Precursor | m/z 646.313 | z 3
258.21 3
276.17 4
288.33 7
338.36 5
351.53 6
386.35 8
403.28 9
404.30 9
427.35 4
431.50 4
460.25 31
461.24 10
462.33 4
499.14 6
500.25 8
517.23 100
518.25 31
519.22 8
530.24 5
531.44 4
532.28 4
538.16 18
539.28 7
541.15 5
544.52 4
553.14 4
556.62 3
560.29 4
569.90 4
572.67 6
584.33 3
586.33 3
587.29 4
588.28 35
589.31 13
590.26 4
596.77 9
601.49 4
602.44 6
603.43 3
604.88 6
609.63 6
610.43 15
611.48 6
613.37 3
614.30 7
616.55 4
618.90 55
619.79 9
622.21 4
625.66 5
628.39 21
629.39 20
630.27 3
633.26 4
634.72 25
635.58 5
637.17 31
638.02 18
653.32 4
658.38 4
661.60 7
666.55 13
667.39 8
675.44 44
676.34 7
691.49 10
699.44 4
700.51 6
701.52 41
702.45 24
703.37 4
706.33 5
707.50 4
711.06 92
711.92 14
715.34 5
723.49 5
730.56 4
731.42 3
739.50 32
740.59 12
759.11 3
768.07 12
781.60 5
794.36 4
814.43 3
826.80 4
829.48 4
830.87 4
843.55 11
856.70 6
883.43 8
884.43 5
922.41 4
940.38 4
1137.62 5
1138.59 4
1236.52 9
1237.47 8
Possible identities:
1. VYM[Oxidation]QPASEGTGVIAGGPMR (confidence 0.99)
Mods: oxidation on M3
Molecular formula: C82H133N23O27S2
Theoretical neutral mass: 1935.9183 Da
Share of listed intensity explained: 56%
Peak assignments: 403.28 y3 +PMR; 460.25 y4 +G; 517.23 y5 +G; 588.28 y6 +A; 701.52 y7 +I; 538.16 b4; 706.33 b6 +PA; 922.41 b8 +SE; 1137.62 b11 +GTG; 1236.52 b12 +V; 618.90 b12 2+; 675.44 b13 2+ +I; 711.06 b14 2+ +A; 739.50 b15 2+ +G; 768.07 b16 2+ +G; 500.25 y5-NH3; 691.49 y15-H2O 2+; 666.55 b13-H2O 2+; 461.24 y4 13C; 518.25 y5 13C; 539.28 b4 13C; 589.31 y6 13C; 702.45 y7 13C; 1138.59 b11 13C; 1237.47 b12 13C

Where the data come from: The enzyme used for digestion was trypsin. Fragment masses are of low resolution, good to about 0.5 m/z.